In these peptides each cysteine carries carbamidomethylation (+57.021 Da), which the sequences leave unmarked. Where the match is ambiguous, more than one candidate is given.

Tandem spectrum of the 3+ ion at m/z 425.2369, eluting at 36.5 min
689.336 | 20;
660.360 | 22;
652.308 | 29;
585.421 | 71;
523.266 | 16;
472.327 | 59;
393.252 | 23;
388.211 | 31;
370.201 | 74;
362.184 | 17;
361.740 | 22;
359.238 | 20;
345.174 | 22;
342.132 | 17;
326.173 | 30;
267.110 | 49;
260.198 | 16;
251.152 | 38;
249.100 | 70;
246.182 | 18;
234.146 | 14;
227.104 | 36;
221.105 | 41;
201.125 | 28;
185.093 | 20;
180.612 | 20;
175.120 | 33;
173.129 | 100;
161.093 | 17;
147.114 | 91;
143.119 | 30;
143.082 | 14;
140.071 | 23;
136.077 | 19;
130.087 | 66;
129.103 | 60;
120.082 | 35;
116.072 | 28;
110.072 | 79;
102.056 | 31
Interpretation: HLHVSDPEVIK
Est. probability: 0.99
Alternative assignments: none
PTMs: none | Calculated mass: 1272.6826 Da | Precursor mass error: +4.9 ppm | Matched intensity: 40% | Backbone bonds with an ion: 5 of 10 | Protein: Lon protease homolog, mitochondrial (PIM1, Q5A6N1) | Residues: 201-211 | Observed mass: 1272.689 Da
Fragment annotation:
147.114	y1
110.072	Imm-H
370.201	b3-H2O
130.087	y1-NH3
129.103	y1-H2O
251.152	b2
388.211	b3
102.056	Imm-E
326.173	internal PEV
345.174	b6 2+
689.336	b6
342.132	internal DPE
260.198	y2

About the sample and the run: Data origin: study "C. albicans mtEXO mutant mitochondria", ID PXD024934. Biological source: Candida albicans. The sample: material: isolated mitochondria; extract: FASP trypsin digest. enzyme=trypsin. Mass spectrometer LTQ Orbitrap Elite, fragmentation HCD.